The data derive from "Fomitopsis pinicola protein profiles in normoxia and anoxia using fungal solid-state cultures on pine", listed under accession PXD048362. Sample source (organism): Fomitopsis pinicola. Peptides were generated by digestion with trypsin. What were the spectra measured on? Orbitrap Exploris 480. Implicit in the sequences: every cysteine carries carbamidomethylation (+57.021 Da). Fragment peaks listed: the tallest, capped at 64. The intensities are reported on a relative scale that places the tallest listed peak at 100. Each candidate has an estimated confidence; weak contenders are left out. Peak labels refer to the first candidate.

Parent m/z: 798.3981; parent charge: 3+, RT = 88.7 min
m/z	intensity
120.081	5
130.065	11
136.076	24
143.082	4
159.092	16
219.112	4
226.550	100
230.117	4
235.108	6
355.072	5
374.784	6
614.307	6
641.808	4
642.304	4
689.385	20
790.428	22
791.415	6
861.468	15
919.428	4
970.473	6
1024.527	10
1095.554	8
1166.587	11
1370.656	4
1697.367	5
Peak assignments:
imm Y 136.076
y7 790.428
y6 689.385
imm W 159.092
y8 861.468
y11 1166.587
y9 1024.527
y10 1095.554
b9 970.473
b11 2+ 614.307
AY internal 235.108
b6 642.304
ATG internal 230.117
AA internal 143.082
Top candidate: YGINHGLTNWAAAYATGLLCAR, fairly confident
Chemical formula: C107H161N31O30S | Theoretical neutral mass: 2392.1746 Da | Intensity explained: 51% | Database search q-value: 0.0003 | Precursor neutral mass: 2392.172 Da